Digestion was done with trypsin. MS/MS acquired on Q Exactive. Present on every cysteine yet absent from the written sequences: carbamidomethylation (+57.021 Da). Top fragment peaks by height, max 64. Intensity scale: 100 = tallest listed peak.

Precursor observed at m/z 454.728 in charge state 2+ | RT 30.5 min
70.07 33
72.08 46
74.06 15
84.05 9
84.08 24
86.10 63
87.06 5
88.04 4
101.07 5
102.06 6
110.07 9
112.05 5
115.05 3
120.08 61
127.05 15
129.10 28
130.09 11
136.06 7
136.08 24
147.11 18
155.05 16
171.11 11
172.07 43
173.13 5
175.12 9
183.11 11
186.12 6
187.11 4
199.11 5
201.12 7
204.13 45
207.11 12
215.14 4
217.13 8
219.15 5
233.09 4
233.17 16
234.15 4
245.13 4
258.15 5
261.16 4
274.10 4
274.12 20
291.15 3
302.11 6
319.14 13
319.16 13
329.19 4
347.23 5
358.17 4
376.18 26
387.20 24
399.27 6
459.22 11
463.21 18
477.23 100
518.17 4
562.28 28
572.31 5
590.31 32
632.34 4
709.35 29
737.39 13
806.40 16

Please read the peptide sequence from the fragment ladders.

Given a precursor m/z of 454.728 and a charge of 2+, the neutral mass equals 907.441 Da.

From the C-terminus, the y series, with water plus one proton (19.018) as its origin:
y1 147.11: +128.09 = K
y2 204.13: +57.02 = G
y3 319.16: +115.03 = D
y4 376.18: +57.02 = G
y5 477.23: +101.05 = T
y6 590.31: +113.08 = L/I
y7 737.39: +147.08 = F
Difference between MH+ and the last y ion: 171.06 = a mass that would fit G + N

Start at 1.007 (a proton) and follow the b series from the N-terminus:
b2 172.07: +171.06 = a mass that would fit G + N
b3 319.14: +147.07 = F

Reading, N- to C-terminus: [171.06 Da]FLTGDGK (unresolved stretches are given as masses). Read L as L or I.

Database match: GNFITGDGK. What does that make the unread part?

- GN: calculated 171.064, observed 171.06
The whole peptide comes to 907.440 Da, against 907.441 measured.

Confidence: firm
Ion assignments:
y5: 477.23
imm. L/I: 86.10
imm. F: 120.08
y2: 204.13
b2: 172.07
y6: 590.31
y1-H2O: 129.10
y4: 376.18
imm. K-NH3: 84.08
y1: 147.11
internal FI-CO: 233.17
b2-NH3: 155.05
imm. T: 74.06
y7: 737.39
b3: 319.14
y3: 319.16
y5-H2O: 459.22
y1-NH3: 130.09
y2-H2O: 186.12
b3-NH3: 302.11
y6-H2O: 572.31
imm. N: 87.06
internal TGD: 274.10
internal FI: 261.16
y2-NH3: 187.11
y4-H2O: 358.17
internal IT: 215.14
imm. D: 88.04
a3: 291.15
Likely interfering peptide: TPFVCGAR (2+, m/z 454.23): y1 175.12, b2 199.11, y4 463.21, y5 562.28, y6 709.35, y7 806.40